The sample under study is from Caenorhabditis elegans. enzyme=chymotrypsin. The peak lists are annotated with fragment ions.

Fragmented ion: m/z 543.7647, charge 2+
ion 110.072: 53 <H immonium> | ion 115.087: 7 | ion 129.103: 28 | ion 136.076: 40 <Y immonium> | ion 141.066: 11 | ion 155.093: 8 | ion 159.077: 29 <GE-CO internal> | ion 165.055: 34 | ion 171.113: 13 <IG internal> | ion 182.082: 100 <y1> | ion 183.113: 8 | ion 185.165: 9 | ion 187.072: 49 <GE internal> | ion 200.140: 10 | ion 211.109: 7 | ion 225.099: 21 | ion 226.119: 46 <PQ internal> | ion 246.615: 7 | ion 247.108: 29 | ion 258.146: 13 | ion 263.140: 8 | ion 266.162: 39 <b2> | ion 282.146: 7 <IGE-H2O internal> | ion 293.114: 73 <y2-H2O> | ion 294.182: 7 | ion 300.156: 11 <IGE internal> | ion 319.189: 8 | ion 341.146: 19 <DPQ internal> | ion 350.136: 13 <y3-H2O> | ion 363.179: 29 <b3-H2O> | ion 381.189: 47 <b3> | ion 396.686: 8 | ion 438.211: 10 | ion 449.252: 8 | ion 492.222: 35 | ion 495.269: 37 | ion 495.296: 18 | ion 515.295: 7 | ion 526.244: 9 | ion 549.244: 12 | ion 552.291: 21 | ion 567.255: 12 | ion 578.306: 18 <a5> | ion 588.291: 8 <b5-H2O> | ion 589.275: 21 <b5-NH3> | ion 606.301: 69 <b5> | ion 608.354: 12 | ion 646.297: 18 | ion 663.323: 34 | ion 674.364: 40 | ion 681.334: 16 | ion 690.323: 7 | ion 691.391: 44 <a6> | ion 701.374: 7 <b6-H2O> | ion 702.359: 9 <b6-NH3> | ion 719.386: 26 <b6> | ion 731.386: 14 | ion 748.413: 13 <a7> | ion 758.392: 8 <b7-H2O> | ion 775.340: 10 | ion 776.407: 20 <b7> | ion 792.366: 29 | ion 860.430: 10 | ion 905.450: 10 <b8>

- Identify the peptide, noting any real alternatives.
  HKDPQIGEY (99%)